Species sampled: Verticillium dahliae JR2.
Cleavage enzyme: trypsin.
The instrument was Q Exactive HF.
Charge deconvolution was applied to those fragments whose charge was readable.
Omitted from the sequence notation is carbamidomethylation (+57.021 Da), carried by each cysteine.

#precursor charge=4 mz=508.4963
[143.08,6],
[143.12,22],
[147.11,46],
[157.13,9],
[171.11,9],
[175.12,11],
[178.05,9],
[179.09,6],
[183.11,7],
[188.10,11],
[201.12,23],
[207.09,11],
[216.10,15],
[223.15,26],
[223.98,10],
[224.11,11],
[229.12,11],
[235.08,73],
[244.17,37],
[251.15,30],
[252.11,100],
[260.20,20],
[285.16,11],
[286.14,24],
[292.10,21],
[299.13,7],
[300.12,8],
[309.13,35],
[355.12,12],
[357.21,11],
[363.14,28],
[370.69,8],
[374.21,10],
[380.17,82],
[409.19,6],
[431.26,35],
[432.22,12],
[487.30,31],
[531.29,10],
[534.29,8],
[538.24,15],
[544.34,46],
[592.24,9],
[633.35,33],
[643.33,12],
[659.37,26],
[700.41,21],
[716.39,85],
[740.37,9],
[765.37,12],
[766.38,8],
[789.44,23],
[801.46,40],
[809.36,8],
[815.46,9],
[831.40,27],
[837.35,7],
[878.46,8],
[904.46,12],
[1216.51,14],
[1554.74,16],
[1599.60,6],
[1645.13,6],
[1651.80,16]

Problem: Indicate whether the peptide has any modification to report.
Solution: No, none.

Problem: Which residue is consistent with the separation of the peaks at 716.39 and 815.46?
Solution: With a residue mass of 99.07, valine (V) matches the gap of 99.07.

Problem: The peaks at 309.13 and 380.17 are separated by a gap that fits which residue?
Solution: The distance between the peaks is 71.04, which fits the residue mass of alanine (A), 71.04.

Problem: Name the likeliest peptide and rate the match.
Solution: NHGAPSDEDRHVGDLGNIK (high, 99%)

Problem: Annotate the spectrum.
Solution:
252.11	b2
716.39	y7
380.17	b4
235.08	b2-NH3
544.34	y5
147.11	y1
309.13	b3
431.26	y4
363.14	b4-NH3
659.37	y6
286.14	internal GDL
201.12	internal DL-CO
143.12	internal LG-CO
292.10	b3-NH3
260.20	y2
1554.74	y14
1651.80	y15
1216.51	b11
285.16	internal LGN
357.21	y3-NH3
224.11	a2
229.12	internal DL
171.11	internal LG
815.46	y8
300.12	internal PSD

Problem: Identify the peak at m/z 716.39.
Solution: The peak at m/z 716.39 is the ion y7, which here means the last 7 residues (GDLGNIK), charge 1+.